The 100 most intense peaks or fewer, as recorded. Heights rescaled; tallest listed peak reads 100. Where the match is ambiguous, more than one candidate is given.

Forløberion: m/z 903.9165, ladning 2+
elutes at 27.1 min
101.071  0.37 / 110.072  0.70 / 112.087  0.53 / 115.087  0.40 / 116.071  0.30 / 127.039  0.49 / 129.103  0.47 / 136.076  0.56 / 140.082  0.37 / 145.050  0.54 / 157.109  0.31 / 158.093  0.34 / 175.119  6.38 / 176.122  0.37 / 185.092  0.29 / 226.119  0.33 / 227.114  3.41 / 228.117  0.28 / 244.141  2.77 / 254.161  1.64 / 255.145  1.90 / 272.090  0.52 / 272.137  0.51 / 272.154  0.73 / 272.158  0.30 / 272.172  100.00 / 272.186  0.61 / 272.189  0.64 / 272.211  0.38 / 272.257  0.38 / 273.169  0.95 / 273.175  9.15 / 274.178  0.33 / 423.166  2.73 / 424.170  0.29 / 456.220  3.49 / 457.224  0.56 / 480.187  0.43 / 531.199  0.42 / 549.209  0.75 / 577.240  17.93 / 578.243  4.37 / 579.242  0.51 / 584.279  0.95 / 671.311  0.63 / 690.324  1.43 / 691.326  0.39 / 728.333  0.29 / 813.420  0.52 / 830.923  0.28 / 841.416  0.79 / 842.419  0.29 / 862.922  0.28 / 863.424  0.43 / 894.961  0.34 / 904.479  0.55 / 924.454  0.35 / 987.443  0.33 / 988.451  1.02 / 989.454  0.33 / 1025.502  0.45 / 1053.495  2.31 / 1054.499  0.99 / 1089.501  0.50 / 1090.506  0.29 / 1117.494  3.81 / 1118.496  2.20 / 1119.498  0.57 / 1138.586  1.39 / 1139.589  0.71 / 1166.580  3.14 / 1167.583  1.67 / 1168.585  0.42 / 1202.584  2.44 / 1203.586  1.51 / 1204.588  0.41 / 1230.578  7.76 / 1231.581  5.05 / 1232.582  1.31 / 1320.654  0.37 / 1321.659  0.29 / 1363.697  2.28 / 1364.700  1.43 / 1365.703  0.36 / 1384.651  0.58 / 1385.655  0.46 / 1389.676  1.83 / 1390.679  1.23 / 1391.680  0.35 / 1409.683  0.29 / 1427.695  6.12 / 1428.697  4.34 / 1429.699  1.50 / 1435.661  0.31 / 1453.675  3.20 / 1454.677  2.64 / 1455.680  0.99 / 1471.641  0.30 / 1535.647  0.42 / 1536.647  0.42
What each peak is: {"101.071": "imm Q", "112.087": "imm R-NH3", "157.109": "y1-H2O", "158.093": "y1-NH3", "175.119": "y1", "176.122": "y1 13C", "227.114": "b2-NH3", "228.117": "b2-NH3 13C", "244.141": "b2", "254.161": "y2-H2O", "255.145": "y2-NH3", "272.172": "y2", "423.166": "y3", "424.170": "y3 13C", "456.220": "b4", "457.224": "b4 13C", "480.187": "y4", "577.240": "y5", "578.243": "y5 13C", "579.242": "y5 13C2", "584.279": "b5", "671.311": "b6", "690.324": "y6", "691.326": "y6 13C", "728.333": "b7", "813.420": "a8", "841.416": "b8", "842.419": "b8 13C", "924.454": "b9-CH4SO", "988.451": "b9", "989.454": "b9 13C", "1053.495": "b10-CH4SO", "1054.499": "b10-CH4SO 13C", "1089.501": "a10", "1090.506": "a10 13C", "1117.494": "b10", "1118.496": "b10 13C", "1119.498": "b10 13C2", "1166.580": "b11-CH4SO", "1167.583": "b11-CH4SO 13C", "1168.585": "b11-CH4SO 13C2", "1202.584": "a11", "1203.586": "a11 13C", "1204.588": "a11 13C2", "1230.578": "b11", "1231.581": "b11 13C", "1232.582": "b11 13C2", "1320.654": "b13-CH4SO", "1321.659": "b13-CH4SO 13C", "1384.651": "b13", "1385.655": "b13 13C", "1471.641": "b14-CH4SO", "1535.647": "b14", "1536.647": "b14 13C"}
Suggested sequence: SRPDQSGLM[+15.9949]ELPGC[+47.9847]PR
Probability: 90%
Modified residues: oxidation on M9 and trioxidation on C14 | Monoisotopic mass: 1805.8036 Da | Cleavages seen: 13 of 15 | Neutral mass: 1805.818 Da | Stretches of unproven order: S1-R2, P3-D4

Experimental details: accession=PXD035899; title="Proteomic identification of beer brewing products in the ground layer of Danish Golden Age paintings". Canvas samples extracted in GuHCl/TCEP/CAA/Tris at 80°C, LysC then trypsin digestion, C18 stage-tip cleanup; nanoLC C18 77 min gradient, DDA on Q Exactive HF (pilot top12, main top10) or Q Exactive HF-X. The sample: material: painting ground layer (canvas). The protein sample was treated with trypsin for digestion. The spectra come from Q Exactive HF, and fragmentation was by HCD.